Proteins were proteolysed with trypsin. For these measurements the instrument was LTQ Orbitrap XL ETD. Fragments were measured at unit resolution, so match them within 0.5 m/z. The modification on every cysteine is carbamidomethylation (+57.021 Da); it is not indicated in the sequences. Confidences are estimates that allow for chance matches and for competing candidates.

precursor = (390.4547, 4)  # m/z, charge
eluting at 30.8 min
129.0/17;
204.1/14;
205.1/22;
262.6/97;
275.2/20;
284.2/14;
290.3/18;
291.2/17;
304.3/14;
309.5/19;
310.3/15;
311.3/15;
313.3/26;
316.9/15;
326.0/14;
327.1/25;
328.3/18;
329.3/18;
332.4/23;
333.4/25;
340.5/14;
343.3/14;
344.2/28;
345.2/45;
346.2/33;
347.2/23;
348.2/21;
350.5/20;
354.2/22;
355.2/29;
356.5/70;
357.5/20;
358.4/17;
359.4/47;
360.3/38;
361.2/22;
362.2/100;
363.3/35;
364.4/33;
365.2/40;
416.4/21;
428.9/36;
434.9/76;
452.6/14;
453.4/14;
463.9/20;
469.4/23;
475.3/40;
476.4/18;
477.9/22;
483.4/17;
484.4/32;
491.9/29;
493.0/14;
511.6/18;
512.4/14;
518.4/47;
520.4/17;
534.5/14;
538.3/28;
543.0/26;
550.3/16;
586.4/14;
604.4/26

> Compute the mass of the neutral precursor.
Computed: 1557.790 Da. Method: (m/z − 1.00728) × 4.

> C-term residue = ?
Lysine (K).

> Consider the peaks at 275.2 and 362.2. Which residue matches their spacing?
The match is serine (S): gap 87.0, residue mass 87.0.

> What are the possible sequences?
HRDDFGKVEISAGK
How sure: 99%
Alternative assignments: -

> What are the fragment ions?
mz,ion
204.1,y2
275.2,y3
362.2,y4
475.3,y5
604.4,y6
416.4,y8++
518.4,y10++
262.6,b4++
428.9,b7++
543.0,b9++
363.3,y4 iso1